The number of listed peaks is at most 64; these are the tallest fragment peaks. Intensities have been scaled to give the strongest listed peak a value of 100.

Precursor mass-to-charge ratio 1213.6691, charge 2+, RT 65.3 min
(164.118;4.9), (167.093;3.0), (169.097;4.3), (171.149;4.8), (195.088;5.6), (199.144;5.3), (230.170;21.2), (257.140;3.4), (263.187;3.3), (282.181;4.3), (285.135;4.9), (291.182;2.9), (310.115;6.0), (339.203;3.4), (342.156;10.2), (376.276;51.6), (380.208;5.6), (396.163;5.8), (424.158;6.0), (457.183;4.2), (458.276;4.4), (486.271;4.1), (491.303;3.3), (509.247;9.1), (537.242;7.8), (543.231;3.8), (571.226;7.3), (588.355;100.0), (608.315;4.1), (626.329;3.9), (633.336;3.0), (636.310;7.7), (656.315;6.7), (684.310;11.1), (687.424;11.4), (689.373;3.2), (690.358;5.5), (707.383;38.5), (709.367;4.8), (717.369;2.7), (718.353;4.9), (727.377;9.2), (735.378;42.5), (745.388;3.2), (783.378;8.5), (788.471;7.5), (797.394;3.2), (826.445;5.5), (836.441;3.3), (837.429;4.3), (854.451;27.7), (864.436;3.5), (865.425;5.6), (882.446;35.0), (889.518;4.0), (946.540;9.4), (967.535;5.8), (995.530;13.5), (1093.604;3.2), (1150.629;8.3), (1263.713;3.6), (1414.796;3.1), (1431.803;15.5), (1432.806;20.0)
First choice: VVLNDGHFIPALGFGTTVPDK(+229.16)
Confidence: high
Mods: a TMT 6/10/11-plex tag on K21 | Formula: C110[13C]4H177N26[15N]O31 | Calculated monoisotopic mass: 2425.3208 Da | Precursor mass error: +1.2 ppm | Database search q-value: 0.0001 | Protein: 3-alpha-hydroxysteroid dehydrogenase type 1 (Akr1c14, Q91WT7) | Precursor neutral mass: 2425.324 Da | Order taken from the database: L3-H7, P10-A11
Peaks accounted for: 167.093 is int. GH-CO, 169.097 is int. PA, 171.149 is a2, 195.088 is int. GH, 199.144 is b2, 230.170 is whole tag, 257.140 is int. HF-CO, 282.181 is int. IPA, 285.135 is int. HF, 310.115 is int. DGH, 339.203 is int. PALG, 342.156 is int. GHF, 376.276 is y1, 424.158 is int. NDGH, 457.183 is int. DGHF, 486.271 is int. PALGF, 491.303 is y2, 588.355 is y3, 687.424 is y4, 707.383 is a7, 717.369 is b7-H2O, 718.353 is b7-NH3, 735.378 is b7, 788.471 is y5, 854.451 is a8, 864.436 is b8-H2O, 865.425 is b8-NH3, 882.446 is b8, 889.518 is y6, 946.540 is y7, 967.535 is a9, 995.530 is b9, 1093.604 is y8, 1150.629 is y9, 1263.713 is y10, 1431.803 is y12, 1432.806 is y12+i

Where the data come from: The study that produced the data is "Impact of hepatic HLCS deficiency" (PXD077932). Sample from Mus musculus. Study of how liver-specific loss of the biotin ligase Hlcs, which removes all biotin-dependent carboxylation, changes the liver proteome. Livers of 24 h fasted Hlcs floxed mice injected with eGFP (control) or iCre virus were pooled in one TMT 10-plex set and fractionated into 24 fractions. Conditions of this sample: run type: fraction series; material: liver; genotype: Hlcs floxed; time: 24 h fasted; tmt mix: eGFP-injected control and iCre-injected Hlcs liver knockout; fraction: 7. Proteins were proteolysed with trypsin. Spectra were recorded on Orbitrap Fusion Lumos using HCD fragmentation.